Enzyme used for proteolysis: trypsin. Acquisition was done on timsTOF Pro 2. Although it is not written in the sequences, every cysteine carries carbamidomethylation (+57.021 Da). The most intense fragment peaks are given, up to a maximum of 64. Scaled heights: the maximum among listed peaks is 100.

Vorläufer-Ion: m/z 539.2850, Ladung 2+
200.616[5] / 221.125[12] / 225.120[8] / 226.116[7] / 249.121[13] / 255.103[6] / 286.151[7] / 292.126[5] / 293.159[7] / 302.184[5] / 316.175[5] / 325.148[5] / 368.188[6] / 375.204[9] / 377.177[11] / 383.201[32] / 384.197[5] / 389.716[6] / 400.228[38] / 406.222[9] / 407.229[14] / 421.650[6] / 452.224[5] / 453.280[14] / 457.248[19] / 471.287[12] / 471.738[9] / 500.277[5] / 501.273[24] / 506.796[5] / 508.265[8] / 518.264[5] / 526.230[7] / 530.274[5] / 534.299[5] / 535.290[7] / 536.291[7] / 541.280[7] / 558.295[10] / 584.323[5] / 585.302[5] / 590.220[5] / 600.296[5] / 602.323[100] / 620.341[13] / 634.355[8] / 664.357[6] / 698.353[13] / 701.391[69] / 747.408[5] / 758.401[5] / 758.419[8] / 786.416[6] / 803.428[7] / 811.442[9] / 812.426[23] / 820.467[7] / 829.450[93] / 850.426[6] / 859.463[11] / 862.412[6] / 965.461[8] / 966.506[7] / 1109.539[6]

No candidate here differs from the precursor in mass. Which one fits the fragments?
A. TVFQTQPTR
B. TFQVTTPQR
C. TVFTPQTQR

B
Matched b and y ions per candidate: 2 for A, 7 for B and 0 for C.

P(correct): 0.99
Matched peaks: a2 221.125, PQ internal 226.116, b2 249.121, y2-NH3 286.151, b3 377.177, y3-NH3 383.201, y3 400.228, y7-H2O²⁺ 406.222, y4 501.273, precursor-H2O²⁺ 530.274, y5-NH3 585.302, y5 602.323, y6 701.391, y7-H2O 811.442, y7-NH3 812.426, y7 829.450